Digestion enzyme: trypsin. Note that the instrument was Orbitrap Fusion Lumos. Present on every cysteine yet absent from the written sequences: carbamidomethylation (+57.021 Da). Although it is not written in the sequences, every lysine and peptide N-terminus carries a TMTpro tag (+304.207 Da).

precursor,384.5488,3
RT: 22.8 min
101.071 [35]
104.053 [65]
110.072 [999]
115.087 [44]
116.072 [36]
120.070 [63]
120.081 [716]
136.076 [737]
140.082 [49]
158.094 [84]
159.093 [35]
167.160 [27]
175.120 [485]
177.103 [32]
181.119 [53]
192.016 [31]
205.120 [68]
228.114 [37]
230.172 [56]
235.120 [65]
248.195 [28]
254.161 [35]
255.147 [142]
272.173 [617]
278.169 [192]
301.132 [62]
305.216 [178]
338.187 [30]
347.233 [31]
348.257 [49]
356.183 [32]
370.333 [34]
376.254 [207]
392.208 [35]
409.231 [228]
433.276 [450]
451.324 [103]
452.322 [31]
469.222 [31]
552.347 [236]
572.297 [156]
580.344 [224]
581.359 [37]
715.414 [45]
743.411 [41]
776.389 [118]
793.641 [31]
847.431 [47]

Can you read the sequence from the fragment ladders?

The neutral mass calculated from the precursor m/z 384.5488 and charge 3+ is 1150.625 Da.

y ladder, starting at 19.018 for water plus a proton, read from the C-terminus:
y1 175.120: +156.102 = R
y2 272.173: +97.053 = P
y3 409.231: +137.058 = H
y4 572.297: +163.066 = Y
y6 776.389: +204.092 = tentatively F + G, order unknown
Remaining mass between the last y ion and MH+: 375.24 = A with the terminal +304.21

Reading from the N-terminal end, the b series starts at a proton (1.007):
b1 376.254: +375.247 = A with the terminal +304.21
b2 433.276: +57.022 = G
b3 580.344: +147.068 = F
b4 743.411: +163.067 = Y
Remainder from the last b ion to MH+ minus water: 390.21 = a gap, left open

It matches AGFYHPR, which is 1150.621 Da by calculation.

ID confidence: 99%
Ion assignments:
110.072	immonium H
120.081	immonium F
136.076	immonium Y
158.094	y1-NH3
175.120	y1
205.120	y3²⁺
235.120	HP internal
254.161	y2-H2O
255.147	y2-NH3
272.173	y2
301.132	YH internal
305.216	intact tag
348.257	a1
376.254	b1
392.208	y3-NH3
409.231	y3
433.276	b2
552.347	a3
572.297	y4
580.344	b3
715.414	a4
743.411	b4
776.389	y6